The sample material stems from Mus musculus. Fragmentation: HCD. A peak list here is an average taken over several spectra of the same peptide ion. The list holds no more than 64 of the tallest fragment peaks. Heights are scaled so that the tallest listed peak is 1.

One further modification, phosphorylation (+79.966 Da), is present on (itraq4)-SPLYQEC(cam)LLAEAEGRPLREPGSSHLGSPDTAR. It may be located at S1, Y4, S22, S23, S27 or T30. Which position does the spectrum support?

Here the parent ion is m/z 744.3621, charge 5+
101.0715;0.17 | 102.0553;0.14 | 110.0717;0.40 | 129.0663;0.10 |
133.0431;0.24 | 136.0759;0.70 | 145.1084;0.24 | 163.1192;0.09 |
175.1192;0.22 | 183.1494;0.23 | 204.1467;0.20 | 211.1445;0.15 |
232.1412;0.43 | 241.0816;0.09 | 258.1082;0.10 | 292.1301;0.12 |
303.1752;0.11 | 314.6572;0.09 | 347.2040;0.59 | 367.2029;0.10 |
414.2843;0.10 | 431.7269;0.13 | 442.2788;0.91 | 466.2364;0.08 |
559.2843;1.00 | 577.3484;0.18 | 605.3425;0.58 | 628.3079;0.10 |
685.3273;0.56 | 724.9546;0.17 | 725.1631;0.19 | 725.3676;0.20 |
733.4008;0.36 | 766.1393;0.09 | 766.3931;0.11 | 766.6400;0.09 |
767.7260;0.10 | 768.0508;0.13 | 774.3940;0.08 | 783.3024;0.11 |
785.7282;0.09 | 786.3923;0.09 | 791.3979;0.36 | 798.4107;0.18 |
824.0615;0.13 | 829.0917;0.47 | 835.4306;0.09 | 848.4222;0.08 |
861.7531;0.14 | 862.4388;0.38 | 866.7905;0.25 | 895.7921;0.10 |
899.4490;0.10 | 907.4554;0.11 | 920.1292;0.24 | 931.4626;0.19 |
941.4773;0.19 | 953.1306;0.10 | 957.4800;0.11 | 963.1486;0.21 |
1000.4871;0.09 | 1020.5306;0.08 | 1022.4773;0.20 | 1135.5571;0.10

The site turns out to be S27: (itraq4)-SPLYQEC(cam)LLAEAEGRPLREPGSSHLGS(ph)PDTAR. S27 accounts for y3 at 347.2040 and y5 at 559.2843, which T30 cannot do. Supporting ion data: y7 at 783.3024, b23+++ at 895.7921 and b24+++ at 941.4773. Fit: S27, not S23. Looking at y7 at 783.3024, b22+++ at 866.7905 and b24+++ at 941.4773, the match is with S27, not with S22.

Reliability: 99%
Assignments: imm Q at 101.0715 | imm E at 102.0553 | imm H at 110.0717 | imm C(cam) at 133.0431 | imm Y at 136.0759 | intact tag at 145.1084 | y1 at 175.1192 | PL-CO internal at 183.1494 | a1 at 204.1467 | PL internal at 211.1445 | b1 at 232.1412 | QE internal at 258.1082 | YQ internal at 292.1301 | y6-H3PO4++ at 314.6572 | y3 at 347.2040 | a3 at 414.2843 | b3 at 442.2788 | y5 at 559.2843 | a4 at 577.3484 | b4 at 605.3425 | y6-H3PO4 at 628.3079 | y7-H3PO4 at 685.3273 | b5 at 733.4008 | y7 at 783.3024 | y8-H3PO4 at 798.4107 | y23+++ at 824.0615 | y24+++ at 861.7531 | b6 at 862.4388 | b22+++ at 866.7905 | b23+++ at 895.7921 | y25+++ at 899.4490 | b15++ at 931.4626 | b24+++ at 941.4773 | b7 at 1022.4773 | b8 at 1135.5571